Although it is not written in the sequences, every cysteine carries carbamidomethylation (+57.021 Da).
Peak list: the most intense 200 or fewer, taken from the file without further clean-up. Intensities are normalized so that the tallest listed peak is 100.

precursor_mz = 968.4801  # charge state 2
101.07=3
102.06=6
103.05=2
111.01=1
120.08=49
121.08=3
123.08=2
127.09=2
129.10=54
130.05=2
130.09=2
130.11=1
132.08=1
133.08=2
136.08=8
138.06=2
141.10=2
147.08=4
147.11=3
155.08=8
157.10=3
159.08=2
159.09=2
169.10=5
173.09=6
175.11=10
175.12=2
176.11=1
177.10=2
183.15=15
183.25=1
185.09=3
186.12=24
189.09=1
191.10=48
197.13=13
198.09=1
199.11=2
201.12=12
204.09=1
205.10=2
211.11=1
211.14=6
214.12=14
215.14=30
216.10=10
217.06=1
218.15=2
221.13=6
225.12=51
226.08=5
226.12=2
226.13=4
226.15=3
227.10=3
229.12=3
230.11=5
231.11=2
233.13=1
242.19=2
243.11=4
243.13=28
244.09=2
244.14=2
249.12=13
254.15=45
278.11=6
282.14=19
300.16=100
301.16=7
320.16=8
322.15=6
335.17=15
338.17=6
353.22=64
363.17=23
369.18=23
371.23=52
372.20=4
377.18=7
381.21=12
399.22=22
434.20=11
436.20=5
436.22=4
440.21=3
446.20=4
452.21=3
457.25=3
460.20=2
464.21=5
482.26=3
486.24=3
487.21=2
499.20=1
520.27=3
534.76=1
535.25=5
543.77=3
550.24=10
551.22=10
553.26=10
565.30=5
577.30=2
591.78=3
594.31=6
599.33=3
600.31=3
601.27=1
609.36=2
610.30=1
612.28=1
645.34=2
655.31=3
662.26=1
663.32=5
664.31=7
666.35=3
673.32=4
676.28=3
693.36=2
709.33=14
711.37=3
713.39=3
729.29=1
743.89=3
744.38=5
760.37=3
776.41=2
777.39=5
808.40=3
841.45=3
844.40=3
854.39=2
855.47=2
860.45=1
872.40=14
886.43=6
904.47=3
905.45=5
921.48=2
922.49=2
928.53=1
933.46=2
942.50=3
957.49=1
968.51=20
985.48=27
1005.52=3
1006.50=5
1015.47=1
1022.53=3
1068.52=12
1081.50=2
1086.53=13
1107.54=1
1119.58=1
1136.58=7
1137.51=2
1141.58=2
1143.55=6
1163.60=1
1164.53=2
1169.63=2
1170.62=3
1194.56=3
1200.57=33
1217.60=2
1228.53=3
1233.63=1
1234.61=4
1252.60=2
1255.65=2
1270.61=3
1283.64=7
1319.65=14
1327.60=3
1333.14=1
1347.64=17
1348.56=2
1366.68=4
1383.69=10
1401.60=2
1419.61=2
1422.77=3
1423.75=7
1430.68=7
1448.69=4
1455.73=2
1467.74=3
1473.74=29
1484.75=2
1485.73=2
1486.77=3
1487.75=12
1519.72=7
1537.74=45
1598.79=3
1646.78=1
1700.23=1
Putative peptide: ELGVPIVM(ox)HDYLTGGFTA
Confidence: 0.90
Modified residues: oxidation on M8
Formula: C88H134N20O27S
Precursor mass error: +0.4 ppm
Matched intensity: 47%
Cleavages seen: 11 of 17
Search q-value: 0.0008
Protein match: Ribulose bisphosphate carboxylase large chain (rbcL, Q3C1J4)
Position in protein: 259-276
Peptide ends: one end was not made by the enzyme
Order not fixed by the main ion series: E1-L2, P5-I6, H9-Y11, T17-A18
Ions assigned: a1 102.06, F immonium 120.08, F immonium isotope 121.08, Y immonium 136.08, y2-H2O 173.09, y2 191.10, int TGG-H2O 198.09, a2 215.14, int TGG 216.10, b2-H2O 225.12, b2-H2O isotope 226.13, b2 243.13, b2 isotope 244.14, int GVP 254.15, b3-H2O 282.14, b3 300.16, b3 isotope 301.16, y3-H2O 320.16, y3 338.17, int TGGF 363.17, a4 371.23, y4-H2O 377.18, b4-H2O 381.21, b4 399.22, y5-H2O 434.20, y5 452.21, int PIVM(ox) 457.25, int VM(ox)HD 499.20, y6-H2O 535.25, y6 553.26, int PIVM(ox)H 594.31, b6 609.36, y12++ 664.31, y7 666.35, int PIVM(ox)HD 709.33, y14-H2O++ 760.37, b8 855.47, b9-CH4SO 928.53, y10 1081.50, y11-CH4SO 1164.53, y11 1228.53, b11-H2O 1252.60, b11 1270.61, y12 1327.60, b12 1383.69, y14-CH4SO 1473.74, b13 1484.75, y14-H2O 1519.72, y14 1537.74, b15 1598.79

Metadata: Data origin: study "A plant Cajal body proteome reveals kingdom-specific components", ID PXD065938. The specimen is from Nicotiana benthamiana. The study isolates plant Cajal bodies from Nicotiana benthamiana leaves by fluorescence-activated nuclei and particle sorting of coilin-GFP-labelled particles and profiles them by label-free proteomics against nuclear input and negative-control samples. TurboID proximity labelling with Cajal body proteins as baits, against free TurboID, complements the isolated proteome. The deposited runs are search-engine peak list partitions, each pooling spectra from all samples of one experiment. The sample: material: leaf; extract: streptavidin-enriched biotinylated proteins; treatment: biotin labelling; method: Q Exactive HF, top7; pooled peak list. The peptides result from digestion with trypsin. Note that fragments of known charge are reported as if singly charged.